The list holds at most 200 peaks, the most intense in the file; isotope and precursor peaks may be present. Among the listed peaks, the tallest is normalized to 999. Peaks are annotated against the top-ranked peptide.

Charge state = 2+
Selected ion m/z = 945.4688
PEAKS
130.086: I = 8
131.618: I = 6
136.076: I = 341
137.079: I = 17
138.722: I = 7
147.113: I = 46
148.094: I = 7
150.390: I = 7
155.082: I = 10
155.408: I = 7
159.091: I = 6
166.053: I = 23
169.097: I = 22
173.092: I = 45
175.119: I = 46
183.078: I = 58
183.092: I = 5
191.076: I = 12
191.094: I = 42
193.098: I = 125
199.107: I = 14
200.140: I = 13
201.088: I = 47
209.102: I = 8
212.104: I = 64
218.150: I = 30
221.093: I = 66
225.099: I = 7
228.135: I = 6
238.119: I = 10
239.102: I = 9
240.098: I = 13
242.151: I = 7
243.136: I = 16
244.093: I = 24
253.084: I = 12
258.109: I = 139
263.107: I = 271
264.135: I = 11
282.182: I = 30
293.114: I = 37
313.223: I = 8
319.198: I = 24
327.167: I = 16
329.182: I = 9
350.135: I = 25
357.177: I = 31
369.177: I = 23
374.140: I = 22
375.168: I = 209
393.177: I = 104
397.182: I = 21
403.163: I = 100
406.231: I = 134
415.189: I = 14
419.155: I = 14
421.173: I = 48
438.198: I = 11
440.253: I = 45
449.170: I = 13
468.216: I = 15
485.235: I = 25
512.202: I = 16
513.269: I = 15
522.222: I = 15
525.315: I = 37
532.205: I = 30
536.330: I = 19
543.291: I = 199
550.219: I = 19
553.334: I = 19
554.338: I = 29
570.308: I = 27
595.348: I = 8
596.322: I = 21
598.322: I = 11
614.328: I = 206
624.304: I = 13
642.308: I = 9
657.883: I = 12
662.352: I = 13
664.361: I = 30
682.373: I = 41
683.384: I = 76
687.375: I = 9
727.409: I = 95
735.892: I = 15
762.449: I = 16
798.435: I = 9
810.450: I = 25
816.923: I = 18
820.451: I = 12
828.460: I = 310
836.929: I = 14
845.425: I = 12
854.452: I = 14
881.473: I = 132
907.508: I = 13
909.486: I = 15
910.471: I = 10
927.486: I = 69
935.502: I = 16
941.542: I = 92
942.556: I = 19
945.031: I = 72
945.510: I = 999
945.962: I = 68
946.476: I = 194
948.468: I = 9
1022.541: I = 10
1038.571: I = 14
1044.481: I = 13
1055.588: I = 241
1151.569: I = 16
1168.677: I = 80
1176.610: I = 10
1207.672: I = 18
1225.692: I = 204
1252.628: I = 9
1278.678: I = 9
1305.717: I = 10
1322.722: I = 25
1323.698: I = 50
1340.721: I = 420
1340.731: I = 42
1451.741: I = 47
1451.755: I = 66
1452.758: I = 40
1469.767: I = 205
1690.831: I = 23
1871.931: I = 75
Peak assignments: y1 +K 147.113, y2 +A 218.150, y3 +T 319.198, y4 +S 406.231, y5 +H 543.291, y6 +A 614.328, y7 +L 727.409, y8 +T 828.460, y9 +I 941.542, y10 +N 1055.588, y11 +L 1168.677, y12 +G 1225.692, y13 +N(deam) 1340.721, y14 +E 1469.767, y15^2+ +Y 816.923, y16^2+ +G 845.425, b2 +EA 201.088, b3 +G 258.109, b4 +Y 421.173, b5 +E 550.219, y1-NH3 130.086, y2-H2O 200.140, y6-H2O 596.322, y8-H2O 810.450, y10-NH3 1038.571, y12-H2O 1207.672, y13-H2O 1322.722, y13-NH3 1323.698, y13-NH3^2+ 662.352, y14-H2O 1451.755, b2-H2O 183.078, b3-H2O 240.098, b4-H2O 403.163, b5-H2O 532.205, a2 173.092, a4 393.177, a5 522.222, int(GY-CO) 193.098, int(AH) 209.102, int(GY) 221.093, int(HS) 225.099, int(LN) 228.135, int(YE) 293.114, int(NIT) 329.182, int(GYE) 350.135, int(AHST) 397.182, Imm-Y 136.076, Imm-Y isotope 137.079, y14-H2O isotope 1452.758
Peptide candidates:
* EAGYEN(deam)GLNITLAHSTAK (firm, 99%)
Formula: C81H128N22O30; Precursor mass error: +3.4 ppm; Organism: Streptomyces rimosus; Precursor neutral mass: 1888.923 Da

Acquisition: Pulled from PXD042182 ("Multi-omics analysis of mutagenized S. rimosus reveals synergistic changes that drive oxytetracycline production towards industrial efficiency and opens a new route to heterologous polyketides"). Origin (species): Streptomyces rimosus subsp. rimosus. Experimental condition: material: cells. Proteins were digested with trypsin. The peptides were measured on Q Exactive HF. Charge deconvolution was applied to those fragments whose charge was readable.